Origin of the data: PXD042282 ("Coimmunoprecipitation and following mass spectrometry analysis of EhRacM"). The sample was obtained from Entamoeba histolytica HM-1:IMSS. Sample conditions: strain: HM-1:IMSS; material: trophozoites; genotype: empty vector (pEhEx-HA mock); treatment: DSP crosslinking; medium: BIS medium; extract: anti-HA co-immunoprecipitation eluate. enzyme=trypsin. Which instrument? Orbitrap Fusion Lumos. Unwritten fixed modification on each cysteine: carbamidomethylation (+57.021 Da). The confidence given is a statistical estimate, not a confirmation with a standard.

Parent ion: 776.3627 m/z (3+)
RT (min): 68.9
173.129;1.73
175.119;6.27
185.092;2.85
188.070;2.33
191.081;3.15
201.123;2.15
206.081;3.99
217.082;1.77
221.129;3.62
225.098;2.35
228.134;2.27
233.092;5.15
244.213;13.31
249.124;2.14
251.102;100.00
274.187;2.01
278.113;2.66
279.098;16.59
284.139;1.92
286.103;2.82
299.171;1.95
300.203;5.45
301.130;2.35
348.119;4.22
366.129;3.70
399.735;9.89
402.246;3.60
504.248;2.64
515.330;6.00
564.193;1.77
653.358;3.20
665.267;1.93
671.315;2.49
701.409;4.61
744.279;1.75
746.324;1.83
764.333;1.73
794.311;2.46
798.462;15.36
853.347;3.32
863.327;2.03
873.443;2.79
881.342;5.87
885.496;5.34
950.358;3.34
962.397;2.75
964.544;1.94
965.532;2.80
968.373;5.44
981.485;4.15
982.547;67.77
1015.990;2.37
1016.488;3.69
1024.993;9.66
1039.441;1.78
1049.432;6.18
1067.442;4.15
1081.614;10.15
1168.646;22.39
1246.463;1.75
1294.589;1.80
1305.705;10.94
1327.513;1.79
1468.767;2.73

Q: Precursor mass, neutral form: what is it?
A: With 1.00728 as the proton mass, (m/z − 1.00728) × 3 = 2326.066 Da.

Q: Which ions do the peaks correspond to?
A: 175.12 -> y1, 185.09 -> internal PS, 217.08 -> internal SE, 225.10 -> internal HS, 228.13 -> internal QV, 251.10 -> a2, 274.19 -> y2, 278.11 -> internal YN, 279.10 -> b2, 284.14 -> internal PW, 301.13 -> internal YH, 348.12 -> b3-H2O, 366.13 -> b3, 399.74 -> y6++, 402.25 -> y3, 515.33 -> y4, 564.19 -> b5-H2O, 653.36 -> y11++, 701.41 -> y5, 798.46 -> y6, 873.44 -> y14++, 885.50 -> y7, 964.54 -> y8-H2O, 981.49 -> y16++, 982.55 -> y8, 1015.99 -> y17-H2O++, 1016.49 -> y17-NH3++, 1024.99 -> y17++, 1081.61 -> y9, 1168.65 -> y10, 1246.46 -> b10, 1305.71 -> y11, 1327.51 -> b11-H2O, 1468.77 -> y12

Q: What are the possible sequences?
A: DYSSEYNYHSVPSPWLQVR
Match probability: 99%
Competing matches: none found